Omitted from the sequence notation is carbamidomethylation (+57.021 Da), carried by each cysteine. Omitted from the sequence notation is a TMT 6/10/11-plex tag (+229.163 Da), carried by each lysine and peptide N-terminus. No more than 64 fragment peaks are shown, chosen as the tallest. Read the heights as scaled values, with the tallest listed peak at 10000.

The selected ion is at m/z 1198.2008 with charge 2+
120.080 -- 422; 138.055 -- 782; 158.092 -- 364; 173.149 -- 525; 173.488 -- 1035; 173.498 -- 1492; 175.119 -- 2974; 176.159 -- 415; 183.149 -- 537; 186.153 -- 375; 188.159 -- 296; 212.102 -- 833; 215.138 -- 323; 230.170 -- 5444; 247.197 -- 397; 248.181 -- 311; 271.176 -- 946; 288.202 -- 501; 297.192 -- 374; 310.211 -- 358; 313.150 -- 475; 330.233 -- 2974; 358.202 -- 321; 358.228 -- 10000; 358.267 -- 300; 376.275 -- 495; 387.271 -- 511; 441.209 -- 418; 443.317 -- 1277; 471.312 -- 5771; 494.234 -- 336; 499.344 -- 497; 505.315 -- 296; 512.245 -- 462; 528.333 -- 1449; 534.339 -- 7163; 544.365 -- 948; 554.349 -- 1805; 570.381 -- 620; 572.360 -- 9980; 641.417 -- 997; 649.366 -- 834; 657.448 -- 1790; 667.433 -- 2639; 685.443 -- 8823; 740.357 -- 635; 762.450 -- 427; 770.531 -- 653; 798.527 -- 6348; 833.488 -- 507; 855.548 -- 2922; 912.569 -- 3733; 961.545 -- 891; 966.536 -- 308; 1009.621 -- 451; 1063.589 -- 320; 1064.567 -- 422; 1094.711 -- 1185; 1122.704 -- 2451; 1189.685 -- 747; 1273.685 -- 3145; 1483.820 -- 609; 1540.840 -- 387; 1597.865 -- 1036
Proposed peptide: QLTLLGGPIPNTGAALDFVLR, 99%
PTMs: only the fixed ones
Mass error: +1.4 ppm
Explained intensity: 87%
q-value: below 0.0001
Order not fixed by the main ion series: P10-T12, G13-A14
Identified fragments: 175.119 = y1; 288.202 = y2; 387.271 = y3; 534.339 = y4; 649.366 = y5; 762.450 = y6; 833.488 = y7; 961.545 = y9; 1273.685 = y12; 1483.820 = y14; 1540.840 = y15; 1597.865 = y16; 358.228 = b1; 471.312 = b2; 572.360 = b3; 685.443 = b4; 798.527 = b5; 855.548 = b6; 912.569 = b7; 1009.621 = b8; 1122.704 = b9; 158.092 = y1-NH3; 271.176 = y2-NH3; 554.349 = b3-H2O; 667.433 = b4-H2O; 330.233 = a1; 443.317 = a2; 544.365 = a3; 657.448 = a4; 770.531 = a5; 1094.711 = a9; 1189.685 = prec-NH3++; 212.102 = internal PN; 215.138 = internal LT; 313.150 = internal PNT; 441.209 = internal PNTGA; 512.245 = internal PNTGAA; 120.080 = imm. F; 230.170 = intact tag

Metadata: The specimen is from Sus scrofa domesticus. The sample: strain: Large White; material: myocardial tissue. Peptides were generated by digestion with trypsin. The instrument was Orbitrap Fusion, and the fragmentation method was HCD.